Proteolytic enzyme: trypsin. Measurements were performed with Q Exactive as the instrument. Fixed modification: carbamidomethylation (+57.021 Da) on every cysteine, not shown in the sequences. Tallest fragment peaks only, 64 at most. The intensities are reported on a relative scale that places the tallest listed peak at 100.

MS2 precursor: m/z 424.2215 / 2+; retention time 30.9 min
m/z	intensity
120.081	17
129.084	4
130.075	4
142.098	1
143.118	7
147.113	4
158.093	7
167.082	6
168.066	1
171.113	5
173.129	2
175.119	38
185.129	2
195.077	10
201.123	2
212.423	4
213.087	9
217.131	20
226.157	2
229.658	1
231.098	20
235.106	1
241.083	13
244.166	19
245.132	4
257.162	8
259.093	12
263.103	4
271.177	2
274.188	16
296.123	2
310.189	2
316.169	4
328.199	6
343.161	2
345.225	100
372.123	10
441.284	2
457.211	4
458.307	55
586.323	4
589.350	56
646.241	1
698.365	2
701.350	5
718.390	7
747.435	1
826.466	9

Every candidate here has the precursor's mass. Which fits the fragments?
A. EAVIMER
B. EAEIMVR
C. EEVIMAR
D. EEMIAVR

Option D.

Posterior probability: 0.99
Matched peaks: {"y1": 175.119, "y2": 274.188, "y3": 345.225, "y4": 458.307, "y4++": 229.658, "y5": 589.350, "y6": 718.390, "b2": 259.093, "y1-NH3": 158.093, "y2-NH3": 257.162, "y3-NH3": 328.199, "y4-NH3": 441.284, "b2-H2O": 241.083, "b3-H2O": 372.123, "a2": 231.098, "AV-CO internal": 143.118, "AV internal": 171.113, "IA internal": 185.129, "MI internal": 245.132, "MIA internal": 316.169}